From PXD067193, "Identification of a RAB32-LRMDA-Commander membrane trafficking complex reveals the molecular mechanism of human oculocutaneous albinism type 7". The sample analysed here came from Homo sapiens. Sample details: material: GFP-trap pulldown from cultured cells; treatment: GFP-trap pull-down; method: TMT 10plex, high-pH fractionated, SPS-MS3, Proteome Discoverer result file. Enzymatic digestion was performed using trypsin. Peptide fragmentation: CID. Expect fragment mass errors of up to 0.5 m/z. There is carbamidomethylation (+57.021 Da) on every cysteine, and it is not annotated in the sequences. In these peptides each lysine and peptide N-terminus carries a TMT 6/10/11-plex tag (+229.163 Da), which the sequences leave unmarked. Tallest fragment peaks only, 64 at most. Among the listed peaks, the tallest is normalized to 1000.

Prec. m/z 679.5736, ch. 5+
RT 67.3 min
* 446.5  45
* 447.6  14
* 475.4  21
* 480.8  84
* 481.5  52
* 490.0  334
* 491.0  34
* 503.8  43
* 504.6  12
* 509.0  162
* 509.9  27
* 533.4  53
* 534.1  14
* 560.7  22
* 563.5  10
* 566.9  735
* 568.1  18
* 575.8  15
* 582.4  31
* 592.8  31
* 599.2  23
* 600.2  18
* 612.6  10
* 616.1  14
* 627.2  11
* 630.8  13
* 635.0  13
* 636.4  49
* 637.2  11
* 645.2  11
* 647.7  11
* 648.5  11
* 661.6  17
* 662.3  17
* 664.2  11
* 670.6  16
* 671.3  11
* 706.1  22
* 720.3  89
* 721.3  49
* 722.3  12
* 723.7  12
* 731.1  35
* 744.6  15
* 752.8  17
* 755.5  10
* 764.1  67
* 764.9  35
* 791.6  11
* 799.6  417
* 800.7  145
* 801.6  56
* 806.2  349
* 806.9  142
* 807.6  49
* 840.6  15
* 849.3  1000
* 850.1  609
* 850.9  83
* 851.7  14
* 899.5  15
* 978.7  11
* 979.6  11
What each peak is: 475.4 (y2 +VK) | 490.0 (y7^2) | 566.9 (y14^3) | 509.0 (b5^2) | 592.8 (b7^2 +PA) | 636.4 (b8^2 +S) | 764.1 (b11^2 +PSA) | 799.6 (b12^2 +A) | 806.2 (b20^3) | 849.3 (b13^2 or y14^2)
Leading candidate: GNEEKPASPSAAVPPGTDHDPHGLVVK, probability 0.99
PTMs: only the fixed ones
Formula: C141[13C]12H244N37[15N]3O46
Calculated monoisotopic mass: 3392.8297 Da
Mass error: +0.6 ppm
Cleavages seen: 8 of 26
Protein: Rho GTPase-activating protein 29 (ARHGAP29, Q52LW3)
Protein positions: 1178-1204
Neutral mass: 3392.832 Da
Residues the ladder does not order: G1-K5, P6-A7, P9-A11, P14-D20, P21-V25, V26-K27